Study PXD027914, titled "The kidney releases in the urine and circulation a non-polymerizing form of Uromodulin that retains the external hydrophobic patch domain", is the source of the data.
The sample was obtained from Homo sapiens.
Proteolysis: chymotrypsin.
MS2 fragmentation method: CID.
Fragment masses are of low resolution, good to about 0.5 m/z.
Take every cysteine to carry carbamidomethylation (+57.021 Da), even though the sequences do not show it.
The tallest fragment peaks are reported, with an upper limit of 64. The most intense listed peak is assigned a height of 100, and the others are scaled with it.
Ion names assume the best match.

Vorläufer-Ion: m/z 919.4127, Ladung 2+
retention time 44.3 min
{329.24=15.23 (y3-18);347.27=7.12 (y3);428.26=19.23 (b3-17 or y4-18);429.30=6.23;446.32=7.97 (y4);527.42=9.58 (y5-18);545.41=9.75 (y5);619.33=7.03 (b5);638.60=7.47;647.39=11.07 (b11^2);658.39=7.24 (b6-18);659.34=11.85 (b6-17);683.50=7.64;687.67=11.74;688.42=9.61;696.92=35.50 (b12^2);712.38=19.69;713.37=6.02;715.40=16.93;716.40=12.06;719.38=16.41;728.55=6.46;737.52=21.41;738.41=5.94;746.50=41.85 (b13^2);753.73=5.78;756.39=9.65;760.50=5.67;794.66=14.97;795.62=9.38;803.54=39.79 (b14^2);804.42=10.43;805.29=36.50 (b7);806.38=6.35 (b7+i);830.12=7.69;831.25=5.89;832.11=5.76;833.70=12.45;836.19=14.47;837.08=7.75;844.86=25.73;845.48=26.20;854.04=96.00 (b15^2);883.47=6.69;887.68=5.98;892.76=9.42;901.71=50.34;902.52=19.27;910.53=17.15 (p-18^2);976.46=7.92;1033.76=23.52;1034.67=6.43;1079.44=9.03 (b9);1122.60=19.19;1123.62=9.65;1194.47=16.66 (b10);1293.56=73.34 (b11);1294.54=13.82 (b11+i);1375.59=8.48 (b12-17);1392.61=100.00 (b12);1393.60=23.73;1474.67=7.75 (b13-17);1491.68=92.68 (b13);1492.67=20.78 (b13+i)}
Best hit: CRQSSGENCDVVVNTL
Confidence in the match: high
Formula: C71H120N24O29S2 | Theoretical neutral mass: 1836.8094 Da | Cleavages seen: 9 of 15 | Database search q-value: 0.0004 | Stretches of unproven order: C1-S5, G6-E7, N8-C9